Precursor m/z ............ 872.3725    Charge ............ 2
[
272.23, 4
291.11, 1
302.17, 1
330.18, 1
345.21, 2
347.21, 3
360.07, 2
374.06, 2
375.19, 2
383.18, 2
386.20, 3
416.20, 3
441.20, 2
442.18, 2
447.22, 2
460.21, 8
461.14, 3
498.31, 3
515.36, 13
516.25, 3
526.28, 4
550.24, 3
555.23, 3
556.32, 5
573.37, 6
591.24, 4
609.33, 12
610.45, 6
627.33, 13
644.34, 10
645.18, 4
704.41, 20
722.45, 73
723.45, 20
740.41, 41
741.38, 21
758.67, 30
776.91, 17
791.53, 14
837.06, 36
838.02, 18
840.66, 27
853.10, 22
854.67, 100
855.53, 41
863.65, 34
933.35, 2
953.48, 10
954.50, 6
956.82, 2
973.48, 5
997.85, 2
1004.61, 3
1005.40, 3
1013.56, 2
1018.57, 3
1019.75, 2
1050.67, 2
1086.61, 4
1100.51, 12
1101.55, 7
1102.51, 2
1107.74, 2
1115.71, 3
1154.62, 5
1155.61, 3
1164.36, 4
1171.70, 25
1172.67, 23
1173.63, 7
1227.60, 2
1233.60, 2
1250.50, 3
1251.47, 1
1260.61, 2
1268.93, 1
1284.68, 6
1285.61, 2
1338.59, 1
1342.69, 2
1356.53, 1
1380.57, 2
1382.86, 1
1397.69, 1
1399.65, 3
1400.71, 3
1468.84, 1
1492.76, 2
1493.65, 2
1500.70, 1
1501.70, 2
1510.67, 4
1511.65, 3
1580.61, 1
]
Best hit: AD(+57.02)TDLAM(+15.99)NDDDFLSK [0.70]; (+57.02)-ADTDLAM(+15.99)NDDDFLSK [0.20]; none of these [0.10]
The fragments leave the site open.
Protein: Transcription regulatory protein SNF2 (SNF2, P22082)
Species: Saccharomyces cerevisiae
Neutral mass: 1742.730 Da
Labelled peaks for the first candidate:
y3	347.21
y5	609.33
y8	953.48
y9	1100.51
y10	1171.70
y11	1284.68
y12	1399.65
y14^2	837.06
b3	345.21
b4	460.21
b5	573.37
b6	644.34
b7	791.53
b11	1250.50
b13	1510.67
b4-H2O	442.18
b5-H2O	555.23
b5-NH3	556.32
b6-NH3	627.33
b12-NH3	1380.57
b13-NH3	1493.65
parent-H2O^2	863.65
b4 M+1	461.14
y5 M+1	610.45
b6 M+1	645.18
y8 M+1	954.50
y9 M+1	1101.55
y10 M+1	1172.67
b11 M+1	1251.47
y11 M+1	1285.61
y12 M+1	1400.71
b13 M+1	1511.65

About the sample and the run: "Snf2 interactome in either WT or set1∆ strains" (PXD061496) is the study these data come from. The biological source of the sample is Saccharomyces cerevisiae. Recorded for this sample: material: Snf2-GFP affinity purification; extract: GFP nanobody pull-down, in-gel trypsin digest. Digestion of the proteins employed trypsin. Mass spectrometer used: Orbitrap Fusion. Low-resolution MS/MS; allow 0.5 m/z on fragment masses.